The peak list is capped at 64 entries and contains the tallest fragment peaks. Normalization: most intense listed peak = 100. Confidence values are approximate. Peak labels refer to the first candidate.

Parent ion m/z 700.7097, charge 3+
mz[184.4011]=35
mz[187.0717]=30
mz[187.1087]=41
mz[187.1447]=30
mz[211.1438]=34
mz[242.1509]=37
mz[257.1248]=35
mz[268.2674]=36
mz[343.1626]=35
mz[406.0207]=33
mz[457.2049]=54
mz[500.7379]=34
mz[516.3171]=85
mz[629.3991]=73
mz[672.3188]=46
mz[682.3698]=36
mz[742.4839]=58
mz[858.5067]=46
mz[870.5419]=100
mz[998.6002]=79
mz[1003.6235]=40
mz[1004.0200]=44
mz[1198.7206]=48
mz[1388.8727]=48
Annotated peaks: {"int(LQ)": 242.15, "int(QQ)": 257.12, "b4": 457.20, "y4": 516.32, "y5": 629.40, "y6": 742.48, "y7": 870.54, "y8": 998.60, "y10": 1198.72}
Leading candidate: DNQVIM[Oxidation]NASLQQLIEVLR
Probability correct: 90%
Calculated monoisotopic mass: 2099.1045 Da
Backbone bonds with an ion: 7 of 17
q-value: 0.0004
Protein match: Acetyl-CoA carboxylase (ACC1, Q00955)
Residues: 817-834
Residues whose order the peaks leave open: D1-V4, I5-A8, S9-L10, E15-R18

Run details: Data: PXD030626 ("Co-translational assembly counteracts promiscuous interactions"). The sample was taken from Saccharomyces cerevisiae. Conditions of this sample: material: affinity pull-down eluate. Protein digestion was performed with trypsin. Run on Orbitrap Fusion Lumos. Where isotope peaks gave a fragment's charge, it was converted to its singly charged m/z.